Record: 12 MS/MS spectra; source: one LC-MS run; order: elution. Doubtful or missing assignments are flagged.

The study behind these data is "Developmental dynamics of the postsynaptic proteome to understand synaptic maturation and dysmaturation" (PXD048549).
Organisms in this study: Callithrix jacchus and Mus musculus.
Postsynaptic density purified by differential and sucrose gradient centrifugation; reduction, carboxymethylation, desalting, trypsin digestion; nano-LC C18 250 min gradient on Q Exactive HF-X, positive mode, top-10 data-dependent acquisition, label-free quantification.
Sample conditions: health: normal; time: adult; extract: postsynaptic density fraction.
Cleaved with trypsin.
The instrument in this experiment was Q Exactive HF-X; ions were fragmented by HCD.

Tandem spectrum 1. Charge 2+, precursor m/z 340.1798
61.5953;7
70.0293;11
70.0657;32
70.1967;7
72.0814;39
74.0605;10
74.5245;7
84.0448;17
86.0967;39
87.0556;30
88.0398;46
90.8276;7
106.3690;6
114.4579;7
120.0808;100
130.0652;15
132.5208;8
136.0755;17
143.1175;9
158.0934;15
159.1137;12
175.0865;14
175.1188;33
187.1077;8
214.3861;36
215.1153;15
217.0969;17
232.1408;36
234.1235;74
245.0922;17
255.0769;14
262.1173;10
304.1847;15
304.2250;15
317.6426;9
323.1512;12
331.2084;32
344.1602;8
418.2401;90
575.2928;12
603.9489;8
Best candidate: SGFAAAR (possible)
Ions assigned: y1 = 175.1188, y1-NH3 = 158.0934, y6-NH3 = 575.2928, F immonium = 120.0808

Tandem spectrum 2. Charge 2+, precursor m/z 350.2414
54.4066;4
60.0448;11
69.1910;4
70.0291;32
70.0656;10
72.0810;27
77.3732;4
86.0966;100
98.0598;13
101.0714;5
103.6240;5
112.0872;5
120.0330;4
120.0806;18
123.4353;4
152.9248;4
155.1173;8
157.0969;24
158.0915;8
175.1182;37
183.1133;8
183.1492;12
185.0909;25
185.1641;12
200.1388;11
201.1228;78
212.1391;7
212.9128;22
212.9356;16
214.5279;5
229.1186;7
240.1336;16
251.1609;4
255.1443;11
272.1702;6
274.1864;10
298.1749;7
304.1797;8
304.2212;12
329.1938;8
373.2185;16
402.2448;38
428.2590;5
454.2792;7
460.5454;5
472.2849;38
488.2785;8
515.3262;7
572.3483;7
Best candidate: GVLGIIK (possible)
Ions assigned: b2 = 157.0969, V immonium = 72.0810, L/I immonium = 86.0966

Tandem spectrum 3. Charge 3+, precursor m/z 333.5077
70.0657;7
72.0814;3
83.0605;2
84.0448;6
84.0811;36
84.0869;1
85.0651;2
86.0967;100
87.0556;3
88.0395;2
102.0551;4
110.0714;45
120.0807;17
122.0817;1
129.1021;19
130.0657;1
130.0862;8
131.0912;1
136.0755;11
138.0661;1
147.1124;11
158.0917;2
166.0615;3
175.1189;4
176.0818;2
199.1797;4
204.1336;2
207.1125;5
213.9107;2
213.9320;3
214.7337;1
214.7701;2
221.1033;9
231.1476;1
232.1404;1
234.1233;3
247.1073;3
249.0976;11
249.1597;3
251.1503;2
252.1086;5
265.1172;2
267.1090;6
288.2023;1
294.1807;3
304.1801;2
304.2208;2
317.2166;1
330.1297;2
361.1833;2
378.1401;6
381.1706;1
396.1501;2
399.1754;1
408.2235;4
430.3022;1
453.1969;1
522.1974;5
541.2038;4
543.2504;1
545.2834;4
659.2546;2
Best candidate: LLLHC[+58.0055]EGR (confident)
Precursor error: -0.2 ppm
Intensity explained: 46%
Ions assigned: y1 = 175.1189, y2 = 232.1404, y3 = 361.1833, y4 = 522.1974, y5 = 659.2546, y5++ = 330.1297, y1-NH3 = 158.0917, a2 = 199.1797, int(LH) = 251.1503, int(LHC[+58.0055]E) = 541.2038, E-H2O immonium = 84.0448, L/I immonium = 86.0967, E immonium = 102.0551, H immonium = 110.0714

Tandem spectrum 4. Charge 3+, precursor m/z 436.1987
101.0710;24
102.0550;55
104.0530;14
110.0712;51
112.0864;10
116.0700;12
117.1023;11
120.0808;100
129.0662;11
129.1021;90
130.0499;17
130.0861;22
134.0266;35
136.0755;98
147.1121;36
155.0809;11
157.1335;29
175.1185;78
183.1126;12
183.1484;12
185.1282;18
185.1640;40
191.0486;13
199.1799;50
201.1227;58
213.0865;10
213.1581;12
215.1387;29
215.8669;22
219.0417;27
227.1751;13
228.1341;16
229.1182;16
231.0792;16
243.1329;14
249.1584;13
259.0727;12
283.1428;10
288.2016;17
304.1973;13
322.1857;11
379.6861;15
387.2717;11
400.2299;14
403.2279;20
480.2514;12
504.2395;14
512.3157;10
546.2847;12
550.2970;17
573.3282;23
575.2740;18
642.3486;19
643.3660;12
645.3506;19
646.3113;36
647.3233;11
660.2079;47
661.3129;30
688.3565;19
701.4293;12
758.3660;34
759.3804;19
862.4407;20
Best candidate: C[+58.0055]GEPC[+58.0055]KGEVLR (confident)
Precursor error: +3.8 ppm
Intensity explained: 19%
Ions assigned: y1 = 175.1185, y2 = 288.2016, y3 = 387.2717, y5 = 573.3282, y6 = 701.4293, y7 = 862.4407, y8++ = 480.2514, b2 = 219.0417, a1 = 134.0266, a2 = 191.0486, E immonium = 102.0550, R-NH3 immonium = 112.0864

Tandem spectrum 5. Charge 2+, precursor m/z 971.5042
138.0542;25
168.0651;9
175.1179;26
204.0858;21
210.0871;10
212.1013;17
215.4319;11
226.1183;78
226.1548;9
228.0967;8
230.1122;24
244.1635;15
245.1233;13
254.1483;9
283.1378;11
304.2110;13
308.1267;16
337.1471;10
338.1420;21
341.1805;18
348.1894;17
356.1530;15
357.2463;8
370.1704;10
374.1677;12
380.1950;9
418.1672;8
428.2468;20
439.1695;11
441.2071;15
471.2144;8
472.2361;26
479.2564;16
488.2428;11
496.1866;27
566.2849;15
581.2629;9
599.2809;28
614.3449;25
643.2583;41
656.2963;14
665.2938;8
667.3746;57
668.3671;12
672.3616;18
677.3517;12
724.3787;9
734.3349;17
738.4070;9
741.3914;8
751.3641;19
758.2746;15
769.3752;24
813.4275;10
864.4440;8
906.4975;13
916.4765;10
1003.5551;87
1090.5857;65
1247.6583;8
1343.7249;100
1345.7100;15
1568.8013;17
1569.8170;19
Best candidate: GSTQPQPGVSPPAAPAAPSPK (confident)
Precursor error: -0.9 ppm
Intensity explained: 41%
Ions assigned: y2 = 244.1635, y4 = 428.2468, y7 = 667.3746, y8 = 738.4070, y10 = 906.4975, y11 = 1003.5551, y12 = 1090.5857, y15 = 1343.7249, y15++ = 672.3616, b4 = 374.1677, b5 = 471.2144, b6 = 599.2809, y2-H2O = 226.1548, b3-H2O = 228.0967, b4-H2O = 356.1530, b6-H2O = 581.2629, int(PGV) = 254.1483, int(QPG) = 283.1378, int(PGVS) = 341.1805, int(PQPGV) = 479.2564

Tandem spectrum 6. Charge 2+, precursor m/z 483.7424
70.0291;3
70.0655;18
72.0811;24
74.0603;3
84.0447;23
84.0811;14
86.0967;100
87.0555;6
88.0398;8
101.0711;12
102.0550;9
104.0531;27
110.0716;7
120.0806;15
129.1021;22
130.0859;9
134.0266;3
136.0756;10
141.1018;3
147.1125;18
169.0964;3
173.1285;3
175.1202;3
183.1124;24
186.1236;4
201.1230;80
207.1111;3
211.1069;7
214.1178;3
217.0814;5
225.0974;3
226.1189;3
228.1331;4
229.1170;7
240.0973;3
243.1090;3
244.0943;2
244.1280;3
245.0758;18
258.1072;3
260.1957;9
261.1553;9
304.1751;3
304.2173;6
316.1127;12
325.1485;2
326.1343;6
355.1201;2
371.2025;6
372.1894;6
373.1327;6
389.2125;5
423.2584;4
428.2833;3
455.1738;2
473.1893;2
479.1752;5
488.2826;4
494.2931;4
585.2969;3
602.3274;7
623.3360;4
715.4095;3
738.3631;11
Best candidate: DLDEAYLK (confident)
Precursor error: -0.3 ppm
Intensity explained: 61%
Ions assigned: y1 = 147.1125, y2 = 260.1957, y3 = 423.2584, y4 = 494.2931, y5 = 623.3360, y6 = 738.3631, b2 = 229.1170, b4 = 473.1893, y1-H2O = 129.1021, y1-NH3 = 130.0859, b2-H2O = 211.1069, b3-H2O = 326.1343, b4-H2O = 455.1738, a1 = 88.0398, a2 = 201.1230, int(DE-CO) = 217.0814, int(DE) = 245.0758, int(DEA) = 316.1127, int(DEAY) = 479.1752, E-H2O immonium = 84.0447, K-NH3 immonium = 84.0811, L/I immonium = 86.0967, E immonium = 102.0550, Y immonium = 136.0756

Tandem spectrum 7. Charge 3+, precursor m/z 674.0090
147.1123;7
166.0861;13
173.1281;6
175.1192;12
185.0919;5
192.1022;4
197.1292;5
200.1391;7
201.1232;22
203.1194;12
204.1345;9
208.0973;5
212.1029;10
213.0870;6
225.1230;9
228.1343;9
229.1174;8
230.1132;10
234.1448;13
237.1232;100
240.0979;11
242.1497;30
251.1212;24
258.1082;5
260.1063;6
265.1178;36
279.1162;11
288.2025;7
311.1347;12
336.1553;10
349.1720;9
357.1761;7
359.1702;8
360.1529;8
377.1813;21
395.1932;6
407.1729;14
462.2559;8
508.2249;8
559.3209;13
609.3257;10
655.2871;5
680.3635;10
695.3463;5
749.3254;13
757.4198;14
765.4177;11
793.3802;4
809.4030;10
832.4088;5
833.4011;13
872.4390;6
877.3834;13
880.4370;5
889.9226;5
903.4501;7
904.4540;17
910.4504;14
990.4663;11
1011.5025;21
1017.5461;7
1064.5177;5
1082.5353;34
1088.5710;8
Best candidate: LQIASDDNYKDPTNLQGK (likely); else LQVASDENYKDPTNLQGK (unlikely)
More than one sequence is compatible with the scan.
Ions assigned for the leading candidate: y1 = 147.1123, y2 = 204.1345, y5 = 559.3209, y7 = 757.4198, y8 = 872.4390, y15++ = 833.4011, y16++ = 889.9226, b2 = 242.1497, b2-NH3 = 225.1230
Probably mixed in: TYATTEAFIDSK, 2+, precursor 673.83. Ions: y2 = 234.1448, b2 = 265.1178, b3 = 336.1553, y3 = 349.1720, y4 = 462.2559, y5 = 609.3257, y6 = 680.3635, y7 = 809.4030, y8 = 910.4504, y9 = 1011.5025, y10 = 1082.5353

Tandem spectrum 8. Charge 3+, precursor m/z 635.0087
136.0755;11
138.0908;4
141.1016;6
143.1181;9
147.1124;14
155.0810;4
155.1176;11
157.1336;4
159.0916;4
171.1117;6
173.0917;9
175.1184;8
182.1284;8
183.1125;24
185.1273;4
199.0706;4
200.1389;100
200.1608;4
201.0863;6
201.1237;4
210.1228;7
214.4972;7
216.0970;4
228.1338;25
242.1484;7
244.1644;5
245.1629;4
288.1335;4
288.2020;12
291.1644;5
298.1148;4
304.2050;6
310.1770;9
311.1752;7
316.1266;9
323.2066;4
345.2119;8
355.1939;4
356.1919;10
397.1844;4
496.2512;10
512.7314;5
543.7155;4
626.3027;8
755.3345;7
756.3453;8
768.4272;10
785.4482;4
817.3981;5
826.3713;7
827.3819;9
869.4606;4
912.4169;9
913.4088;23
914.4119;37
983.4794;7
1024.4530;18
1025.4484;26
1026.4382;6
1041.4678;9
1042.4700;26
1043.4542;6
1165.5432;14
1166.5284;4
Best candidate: QVLPPGTGHFTPPQTPTK (probable)
Precursor error: +2.3 ppm
Intensity explained: 26%
Ions assigned: y1 = 147.1124, y3 = 345.2119, y7 = 768.4272, b2 = 228.1338, b2-H2O = 210.1228, b3-H2O = 323.2066, a2 = 200.1389, int(GTG) = 216.0970

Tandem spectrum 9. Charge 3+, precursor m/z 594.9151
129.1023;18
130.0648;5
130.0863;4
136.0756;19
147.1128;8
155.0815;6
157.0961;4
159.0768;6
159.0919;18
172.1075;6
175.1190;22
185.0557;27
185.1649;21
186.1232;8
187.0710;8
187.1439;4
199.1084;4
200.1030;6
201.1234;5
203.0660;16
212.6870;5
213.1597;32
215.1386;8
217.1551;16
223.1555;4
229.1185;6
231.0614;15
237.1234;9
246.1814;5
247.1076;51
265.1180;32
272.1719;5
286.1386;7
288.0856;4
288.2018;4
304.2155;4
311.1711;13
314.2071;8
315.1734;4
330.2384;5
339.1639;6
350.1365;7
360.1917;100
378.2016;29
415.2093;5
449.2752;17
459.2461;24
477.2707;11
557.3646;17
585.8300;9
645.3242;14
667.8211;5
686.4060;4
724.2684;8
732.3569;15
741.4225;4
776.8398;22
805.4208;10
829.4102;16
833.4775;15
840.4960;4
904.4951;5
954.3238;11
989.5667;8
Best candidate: DDGC[+58.0055]YRGEPSWFHR (confident)
Precursor error: +1.0 ppm
Intensity explained: 25%
Ions assigned: y1 = 175.1190, y3 = 459.2461, y4 = 645.3242, y5 = 732.3569, y6 = 829.4102, y6++ = 415.2093, y10++ = 667.8211, y12++ = 776.8398, b2 = 231.0614, b3 = 288.0856, b8 = 954.3238, a2 = 203.0660, Y immonium = 136.0756, W immonium = 159.0919
Probably mixed in: QAGVFEPTIVK, 2+, precursor 594.84. Ions: y1 = 147.1128, b2 = 200.1030, y2 = 246.1814, y5 = 557.3646, y6 = 686.4060, y7 = 833.4775, y9 = 989.5667

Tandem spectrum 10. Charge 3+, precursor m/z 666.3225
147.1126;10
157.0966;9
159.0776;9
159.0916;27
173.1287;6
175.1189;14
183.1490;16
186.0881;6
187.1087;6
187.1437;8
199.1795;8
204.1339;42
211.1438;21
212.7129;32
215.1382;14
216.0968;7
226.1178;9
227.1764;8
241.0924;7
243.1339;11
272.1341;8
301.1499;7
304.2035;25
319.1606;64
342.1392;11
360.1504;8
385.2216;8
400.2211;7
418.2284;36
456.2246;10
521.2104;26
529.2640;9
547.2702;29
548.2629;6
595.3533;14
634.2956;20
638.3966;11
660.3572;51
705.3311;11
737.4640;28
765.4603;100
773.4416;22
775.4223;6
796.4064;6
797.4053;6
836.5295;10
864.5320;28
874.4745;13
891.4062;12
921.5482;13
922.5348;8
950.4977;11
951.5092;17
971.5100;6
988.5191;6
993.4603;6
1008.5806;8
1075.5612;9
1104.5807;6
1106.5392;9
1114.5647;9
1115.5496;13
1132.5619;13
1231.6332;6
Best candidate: SATDPVGHEVIWALGAGC[+58.0055]R (probable)
Precursor error: -0.8 ppm
Intensity explained: 13%
Ions assigned: y1 = 175.1189, y5 = 521.2104, y6 = 634.2956, y7 = 705.3311, y8 = 891.4062, b2 = 159.0776, b10 = 993.4603, b11 = 1106.5392, W immonium = 159.0916

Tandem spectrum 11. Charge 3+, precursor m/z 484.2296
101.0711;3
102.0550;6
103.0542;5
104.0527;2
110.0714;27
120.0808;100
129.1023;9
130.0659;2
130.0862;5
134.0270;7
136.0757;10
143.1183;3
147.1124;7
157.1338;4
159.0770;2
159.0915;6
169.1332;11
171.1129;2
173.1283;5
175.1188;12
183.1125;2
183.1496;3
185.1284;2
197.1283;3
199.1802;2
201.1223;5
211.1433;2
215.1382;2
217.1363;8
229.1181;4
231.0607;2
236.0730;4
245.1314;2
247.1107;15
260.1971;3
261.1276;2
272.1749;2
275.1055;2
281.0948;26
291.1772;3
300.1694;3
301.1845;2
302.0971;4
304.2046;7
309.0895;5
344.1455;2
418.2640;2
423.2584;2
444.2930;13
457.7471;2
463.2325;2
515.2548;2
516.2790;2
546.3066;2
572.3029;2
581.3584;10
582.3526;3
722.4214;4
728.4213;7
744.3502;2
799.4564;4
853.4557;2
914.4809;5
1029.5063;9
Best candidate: FC[+58.0055]IDDAFHGLVR (confident)
Precursor error: -2.8 ppm
Intensity explained: 63%
Ions assigned: y1 = 175.1188, y4 = 444.2930, y5 = 581.3584, y5++ = 291.1772, y6 = 728.4213, y7 = 799.4564, y8 = 914.4809, y8++ = 457.7471, y9 = 1029.5063, y9++ = 515.2548, b2 = 309.0895, a2 = 281.0948, int(GL-CO) = 143.1183, int(GL) = 171.1129, int(ID-CO) = 201.1223, int(ID) = 229.1181, int(DD) = 231.0607, int(C[+58.0055]I-CO) = 247.1107, int(C[+58.0055]I) = 275.1055, int(DDA) = 302.0971, int(IDD) = 344.1455, H immonium = 110.0714, F immonium = 120.0808

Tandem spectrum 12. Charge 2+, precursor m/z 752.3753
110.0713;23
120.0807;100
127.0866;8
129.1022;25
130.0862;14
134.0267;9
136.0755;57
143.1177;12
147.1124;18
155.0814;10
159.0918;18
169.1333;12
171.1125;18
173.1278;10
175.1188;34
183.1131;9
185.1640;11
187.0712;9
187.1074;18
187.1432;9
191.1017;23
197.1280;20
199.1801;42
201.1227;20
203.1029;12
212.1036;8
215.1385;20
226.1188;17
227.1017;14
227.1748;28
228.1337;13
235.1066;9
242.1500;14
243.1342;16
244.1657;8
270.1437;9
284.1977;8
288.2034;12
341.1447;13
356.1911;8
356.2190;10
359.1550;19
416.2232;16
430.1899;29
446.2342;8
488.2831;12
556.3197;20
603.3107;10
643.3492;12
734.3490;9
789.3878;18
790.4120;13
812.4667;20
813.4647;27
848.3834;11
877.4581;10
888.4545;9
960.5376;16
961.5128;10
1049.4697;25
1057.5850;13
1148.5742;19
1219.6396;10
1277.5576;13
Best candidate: ILEVC[+58.0055]VWDAELR (probable)
Precursor error: -5.2 ppm
Intensity explained: 20%
Ions assigned: y1 = 175.1188, y2 = 288.2034, y4 = 488.2831, y5 = 603.3107, y6 = 789.3878, y7 = 888.4545, y8 = 1049.4697, b2 = 227.1748, b3 = 356.2190, a2 = 199.1801, W immonium = 159.0918